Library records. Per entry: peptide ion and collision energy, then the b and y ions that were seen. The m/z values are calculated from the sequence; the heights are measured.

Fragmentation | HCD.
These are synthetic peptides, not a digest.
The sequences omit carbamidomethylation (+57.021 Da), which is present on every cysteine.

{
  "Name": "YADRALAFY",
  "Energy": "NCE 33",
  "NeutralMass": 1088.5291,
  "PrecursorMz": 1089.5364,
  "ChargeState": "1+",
  "productMz": [235.1077, 329.1496, 350.1347, 400.1867, 506.2358, 577.2729, 690.3569, 740.4090, 761.3940, 855.4359, 908.4625, 926.4730],
  "height": [8, 6, 8, 2, 33, 10, 11, 80, 16, 5, 23, 100],
  "ann": ["b2", "y2", "b3", "y3", "b4", "b5", "b6", "y6", "b7", "y7", "b8", "y8"]
}

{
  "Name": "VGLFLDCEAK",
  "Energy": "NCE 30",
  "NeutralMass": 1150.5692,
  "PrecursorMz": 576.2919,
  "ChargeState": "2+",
  "productMz": [147.1128, 157.0972, 218.1499, 270.1812, 347.1925, 417.2496, 441.7049, 498.2469, 507.2232, 526.7577, 622.2501, 735.3342, 882.4026, 995.4866, 1052.5081],
  "height": [39, 28, 10, 49, 3, 10, 14, 10, 21, 3, 52, 99, 100, 13, 47],
  "ann": ["y1", "b2", "y2", "b3", "y3", "b4", "y7++", "y8++", "y4", "y9++", "y5", "y6", "y7", "y8", "y9"]
}

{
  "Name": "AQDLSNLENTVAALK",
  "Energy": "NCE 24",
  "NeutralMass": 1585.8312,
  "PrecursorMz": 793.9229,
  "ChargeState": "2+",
  "productMz": [147.1128, 200.1030, 260.1969, 315.1299, 331.2340, 402.2711, 428.2140, 501.3395, 515.2460, 536.8035, 580.3195, 602.3872, 629.2889, 636.8615, 694.3750, 716.4301, 742.3730, 758.4043, 845.4727, 871.4156, 958.5568, 985.4585, 1072.5997, 1086.5062, 1159.6317, 1185.5746, 1256.6117, 1272.7158, 1327.6488, 1387.7427, 1440.7329],
  "height": [14, 45, 17, 74, 19, 31, 24, 8, 13, 1, 2, 9, 6, 3, 5, 27, 17, 6, 75, 4, 34, 2, 49, 3, 100, 3, 3, 23, 4, 63, 3],
  "ann": ["y1", "b2", "y2", "b3", "y3", "y4", "b4", "y5", "b5", "y10++", "y11++", "y6", "b6", "y12++", "y13++", "y7", "b7", "y14++", "y8", "b8", "y9", "b9", "y10", "b10", "y11", "b11", "b12", "y12", "b13", "y13", "b14"]
}

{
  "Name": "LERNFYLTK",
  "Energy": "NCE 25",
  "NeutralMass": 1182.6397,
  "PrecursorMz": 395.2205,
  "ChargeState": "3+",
  "productMz": [147.1128, 181.1259, 243.1339, 248.1605, 257.1426, 262.6576, 330.6768, 336.1918, 361.2445, 399.2350, 412.2085, 468.7505, 471.2638, 513.2780, 519.2744, 524.3079, 535.7851, 660.3464, 671.3763, 785.4192, 823.4097, 936.4938],
  "height": [17, 1, 2, 28, 2, 3, 4, 2, 36, 2, 2, 1, 25, 14, 4, 22, 100, 21, 2, 1, 14, 2],
  "ann": ["y1", "y3++", "b2", "y2", "b4++", "y4++", "b5++", "y5++", "y3", "b3", "b6++", "b7++", "y7++", "b4", "b8++", "y4", "y8++", "b5", "y5", "y6", "b6", "b7"]
}

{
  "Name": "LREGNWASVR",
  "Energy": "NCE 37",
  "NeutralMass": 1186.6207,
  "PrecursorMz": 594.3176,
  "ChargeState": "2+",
  "productMz": [175.1190, 270.1924, 274.1874, 361.2194, 378.6930, 399.2350, 414.2116, 432.2565, 456.2565, 457.7276, 537.7756, 570.2994, 618.3358, 732.3787, 756.3787, 789.4002, 827.4158, 914.4479, 918.4428, 1013.5163],
  "height": [100, 16, 9, 14, 4, 6, 3, 25, 2, 3, 17, 27, 21, 13, 25, 49, 23, 33, 86, 13],
  "ann": ["y1", "b2", "y2", "y3", "b6++", "b3", "b7++", "y4", "b4", "b8++", "y9++", "b5", "y5", "y6", "b6", "y7", "b7", "b8", "y8", "b9"]
}

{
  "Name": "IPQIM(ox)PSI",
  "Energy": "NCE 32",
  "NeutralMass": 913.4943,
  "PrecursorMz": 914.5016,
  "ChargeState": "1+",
  "productMz": [211.1441, 219.1339, 316.1867, 339.2027, 452.2867, 463.2221, 576.3062, 599.3221, 696.3749, 704.3647, 783.4069, 801.4175],
  "height": [14, 6, 54, 100, 49, 30, 3, 60, 1, 1, 4, 24],
  "ann": ["b2", "y2", "y3", "b3", "b4", "y4", "y5", "b5", "b6", "y6", "b7", "y7"]
}